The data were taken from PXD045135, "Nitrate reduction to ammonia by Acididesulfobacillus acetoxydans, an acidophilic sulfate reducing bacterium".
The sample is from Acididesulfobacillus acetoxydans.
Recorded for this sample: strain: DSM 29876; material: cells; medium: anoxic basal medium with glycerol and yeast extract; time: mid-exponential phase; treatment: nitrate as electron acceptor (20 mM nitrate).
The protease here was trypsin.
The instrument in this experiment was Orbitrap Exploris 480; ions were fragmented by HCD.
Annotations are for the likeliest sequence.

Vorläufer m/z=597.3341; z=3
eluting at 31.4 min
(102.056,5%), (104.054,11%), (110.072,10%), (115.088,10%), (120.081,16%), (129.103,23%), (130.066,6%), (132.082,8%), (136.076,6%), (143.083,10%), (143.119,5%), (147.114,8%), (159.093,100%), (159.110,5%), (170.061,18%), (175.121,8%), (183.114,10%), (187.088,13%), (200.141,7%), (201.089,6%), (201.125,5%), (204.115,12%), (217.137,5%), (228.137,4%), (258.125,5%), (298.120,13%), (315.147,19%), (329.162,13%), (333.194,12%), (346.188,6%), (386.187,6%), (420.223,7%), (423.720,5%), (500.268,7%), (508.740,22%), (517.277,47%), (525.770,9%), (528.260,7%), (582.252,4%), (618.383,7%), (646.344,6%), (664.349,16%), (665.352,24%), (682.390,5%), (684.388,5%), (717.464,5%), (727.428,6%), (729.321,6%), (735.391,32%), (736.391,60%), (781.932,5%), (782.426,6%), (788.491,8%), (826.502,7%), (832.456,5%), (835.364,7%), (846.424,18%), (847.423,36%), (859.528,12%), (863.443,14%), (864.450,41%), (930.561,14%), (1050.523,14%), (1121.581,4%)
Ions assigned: 102.056 [imm(E)], 120.081 [imm(F)], 129.103 [y1-H2O+], 130.066 [y2-NH3++], 147.114 [y1+], 200.141 [a2+], 228.137 [b2+], 582.252 [b6-H2O+], 618.383 [y5+], 717.464 [y6+], 729.321 [b7-H2O+], 781.932 [y15++], 788.491 [y7+], 859.528 [y8+], 930.561 [y9+]
Best hit: QVAEGDFLAAAVTLKEK
How sure: 0.90
Could also be: none in contention
Modifications: none; Calculated monoisotopic mass: 1788.9622 Da; Error: +10.2 ppm; Explained intensity: 15%; Observed mass: 1788.980 Da
Looks chimeric with: AAWQAFPSWK, charge 2, m/z 596.30; its peaks: 143.083 [b2+], 329.162 [b3+], 333.194 [y2+], 420.223 [y3+], 517.277 [y4+], 528.260 [b5+], 664.349 [y5+], 735.391 [y6+], 863.443 [y7+]